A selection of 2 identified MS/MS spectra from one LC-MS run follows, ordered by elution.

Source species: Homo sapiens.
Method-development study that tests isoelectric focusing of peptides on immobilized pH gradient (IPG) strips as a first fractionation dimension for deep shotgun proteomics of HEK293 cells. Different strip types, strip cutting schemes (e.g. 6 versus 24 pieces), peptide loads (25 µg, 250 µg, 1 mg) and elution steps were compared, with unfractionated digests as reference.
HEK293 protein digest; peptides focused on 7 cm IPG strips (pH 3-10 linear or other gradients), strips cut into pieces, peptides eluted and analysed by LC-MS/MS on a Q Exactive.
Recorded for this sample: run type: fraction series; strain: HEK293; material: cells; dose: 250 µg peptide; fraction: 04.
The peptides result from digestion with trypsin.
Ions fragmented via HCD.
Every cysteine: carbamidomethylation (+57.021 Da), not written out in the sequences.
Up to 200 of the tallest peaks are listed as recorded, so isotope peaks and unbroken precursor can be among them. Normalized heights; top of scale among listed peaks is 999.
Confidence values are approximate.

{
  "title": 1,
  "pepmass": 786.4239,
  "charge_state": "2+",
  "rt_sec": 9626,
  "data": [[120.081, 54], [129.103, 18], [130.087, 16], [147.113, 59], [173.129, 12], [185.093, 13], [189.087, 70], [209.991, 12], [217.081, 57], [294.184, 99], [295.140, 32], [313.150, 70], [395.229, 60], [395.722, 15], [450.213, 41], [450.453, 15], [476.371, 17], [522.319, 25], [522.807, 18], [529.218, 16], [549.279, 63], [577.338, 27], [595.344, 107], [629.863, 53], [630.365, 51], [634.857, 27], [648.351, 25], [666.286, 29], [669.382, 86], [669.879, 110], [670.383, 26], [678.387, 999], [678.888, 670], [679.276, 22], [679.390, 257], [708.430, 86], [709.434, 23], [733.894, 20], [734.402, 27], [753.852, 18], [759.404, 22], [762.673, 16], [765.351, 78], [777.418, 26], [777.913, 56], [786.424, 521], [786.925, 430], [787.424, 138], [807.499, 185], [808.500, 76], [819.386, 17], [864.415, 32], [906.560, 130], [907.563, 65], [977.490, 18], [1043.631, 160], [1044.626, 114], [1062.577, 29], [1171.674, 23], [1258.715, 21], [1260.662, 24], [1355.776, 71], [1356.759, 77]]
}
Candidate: SEPSQHVVLSLTFK - confident
Mods: none | Elemental formula: C71H114N18O22 | Theoretical neutral mass: 1570.8355 Da | Residues whose order the peaks leave open: S1-E2, S10-L11
Peak identities: imm F at 120.08 | y1-H2O at 129.10 | y1-NH3 at 130.09 | y1 at 147.11 | int(PS) at 185.09 | a2 at 189.09 | b2 at 217.08 | y2 at 294.18 | int(PSQ-H2O) at 295.14 | int(PSQ) at 313.15 | y3 at 395.23 | y9^2 at 522.32 | b5 at 529.22 | int(PSQHV) at 549.28 | y5-H2O at 577.34 | y5 at 595.34 | y11^2 at 629.86 | y11^2 13C at 630.37 | b6 at 666.29 | y12-H2O^2 at 669.38 | y12-NH3^2 at 669.88 | y12-NH3^2 13C at 670.38 | y12^2 at 678.39 | y12^2 13C at 678.89 | y12^2 13C2 at 679.39 | y6 at 708.43 | y6 13C at 709.43 | y13-H2O^2 at 733.89 | y13-NH3^2 at 734.40 | b7 at 765.35 | p-H2O^2 at 777.42 | p-NH3^2 at 777.91 | p^2 at 786.42 | p^2 13C at 786.93 | p^2 13C2 at 787.42 | y7 at 807.50 | y7 13C at 808.50 | b8 at 864.42 | y8 at 906.56 | y8 13C at 907.56 | b9 at 977.49 | y9 at 1043.63 | y9 13C at 1044.63 | y10 at 1171.67 | y11 at 1258.72 | b12-H2O at 1260.66 | y12 at 1355.78

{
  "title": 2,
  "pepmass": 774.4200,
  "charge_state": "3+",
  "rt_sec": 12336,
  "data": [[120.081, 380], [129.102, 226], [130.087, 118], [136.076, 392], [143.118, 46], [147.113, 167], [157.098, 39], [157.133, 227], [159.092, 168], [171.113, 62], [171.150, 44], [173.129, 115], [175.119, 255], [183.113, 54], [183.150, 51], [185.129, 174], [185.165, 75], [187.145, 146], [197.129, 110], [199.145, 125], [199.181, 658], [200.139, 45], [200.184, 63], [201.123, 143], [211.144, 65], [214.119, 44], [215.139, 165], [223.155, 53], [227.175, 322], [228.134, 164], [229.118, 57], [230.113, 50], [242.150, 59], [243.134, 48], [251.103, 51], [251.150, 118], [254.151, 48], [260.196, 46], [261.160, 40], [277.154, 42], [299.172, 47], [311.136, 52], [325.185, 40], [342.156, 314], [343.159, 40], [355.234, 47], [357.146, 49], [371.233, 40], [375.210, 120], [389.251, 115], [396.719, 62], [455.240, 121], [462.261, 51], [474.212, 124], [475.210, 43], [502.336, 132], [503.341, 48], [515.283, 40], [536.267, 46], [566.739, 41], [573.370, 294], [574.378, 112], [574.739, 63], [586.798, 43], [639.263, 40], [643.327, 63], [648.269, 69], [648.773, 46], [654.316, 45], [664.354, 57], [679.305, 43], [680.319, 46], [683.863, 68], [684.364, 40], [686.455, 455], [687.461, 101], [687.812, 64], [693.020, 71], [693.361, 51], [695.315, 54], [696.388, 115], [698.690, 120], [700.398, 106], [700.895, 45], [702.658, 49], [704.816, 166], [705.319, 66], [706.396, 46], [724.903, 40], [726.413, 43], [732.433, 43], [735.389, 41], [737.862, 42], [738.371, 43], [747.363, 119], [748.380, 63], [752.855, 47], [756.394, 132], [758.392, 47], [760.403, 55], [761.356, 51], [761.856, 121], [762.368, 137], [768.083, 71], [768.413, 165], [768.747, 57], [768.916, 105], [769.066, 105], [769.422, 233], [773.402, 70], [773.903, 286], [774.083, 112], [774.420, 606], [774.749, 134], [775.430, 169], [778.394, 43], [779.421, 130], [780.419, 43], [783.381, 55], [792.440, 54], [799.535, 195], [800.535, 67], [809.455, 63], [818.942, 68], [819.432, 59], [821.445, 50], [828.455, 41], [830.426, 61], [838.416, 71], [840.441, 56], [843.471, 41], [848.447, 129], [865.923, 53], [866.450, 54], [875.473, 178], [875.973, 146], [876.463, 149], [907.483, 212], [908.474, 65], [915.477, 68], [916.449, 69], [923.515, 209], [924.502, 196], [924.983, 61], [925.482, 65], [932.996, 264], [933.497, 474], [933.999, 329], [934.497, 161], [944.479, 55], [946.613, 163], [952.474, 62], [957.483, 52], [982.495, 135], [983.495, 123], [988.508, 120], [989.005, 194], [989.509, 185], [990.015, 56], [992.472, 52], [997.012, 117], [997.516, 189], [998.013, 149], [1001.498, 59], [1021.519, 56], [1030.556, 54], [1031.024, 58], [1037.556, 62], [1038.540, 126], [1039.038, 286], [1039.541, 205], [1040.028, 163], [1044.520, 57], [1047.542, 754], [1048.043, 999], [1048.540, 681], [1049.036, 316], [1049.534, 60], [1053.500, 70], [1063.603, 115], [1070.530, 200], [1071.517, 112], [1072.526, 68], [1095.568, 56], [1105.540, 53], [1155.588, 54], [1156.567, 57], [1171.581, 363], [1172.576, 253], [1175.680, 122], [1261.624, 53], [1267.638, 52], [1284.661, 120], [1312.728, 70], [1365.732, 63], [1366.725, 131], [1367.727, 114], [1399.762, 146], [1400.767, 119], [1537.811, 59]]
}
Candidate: LLTQDNVHSHNDFLLAILTR selected as M+1 - probable
Mods: none | Elemental formula: C103H166N30O31 | Theoretical neutral mass: 2319.2335 Da | Residues whose order the peaks leave open: N6-H8, N11-D12, L18-T19
Peak identities: imm F at 120.08 | y1 at 175.12 | a2 at 199.18 | a2 13C at 200.18 | b2 at 227.18 | y3-H2O at 371.23 | y3 at 389.25 | y4 at 502.34 | y4 13C at 503.34 | y5 at 573.37 | y5 13C at 574.38 | b12-NH3^2 at 679.31 | y6 at 686.46 | y6 13C at 687.46 | b12^2 at 687.81 | y18^3 at 698.69 | y12^2 at 700.40 | y12^2 13C at 700.90 | b13-NH3^2 at 752.86 | y13-NH3^2 at 760.40 | b13^2 at 761.36 | b13^2 13C at 761.86 | p-H2O^3 at 768.08 | p-NH3^3 at 768.41 | p-NH3^3 13C at 768.75 | p^3 at 774.08 | p^3 13C at 774.42 | p^3 13C2 at 774.75 | y7 at 799.54 | y7 13C at 800.54 | y14-H2O^2 at 809.46 | b15-NH3^2 at 865.92 | y15^2 at 875.47 | y15^2 13C at 875.97 | y16^2 at 933.00 | y16^2 13C at 933.50 | y16^2 13C2 at 934.00 | y16^2 13C3 at 934.50 | y8 at 946.61 | b17-H2O^2 at 957.48 | y17-NH3^2 at 988.51 | y17-NH3^2 13C at 989.01 | y17-NH3^2 13C2 at 989.51 | y17-NH3^2 13C3 at 990.02 | y17^2 at 997.01 | y17^2 13C at 997.52 | y17^2 13C2 at 998.01 | y18-H2O^2 at 1038.54 | y18-NH3^2 at 1039.04 | y18-NH3^2 13C at 1039.54 | y18^2 at 1047.54 | y18^2 13C at 1048.04 | y18^2 13C2 at 1048.54 | y18^2 13C3 at 1049.04 | y19-NH3^2 at 1095.57 | y10 at 1175.68 | y11 at 1312.73 | y12 at 1399.76 | y12 13C at 1400.77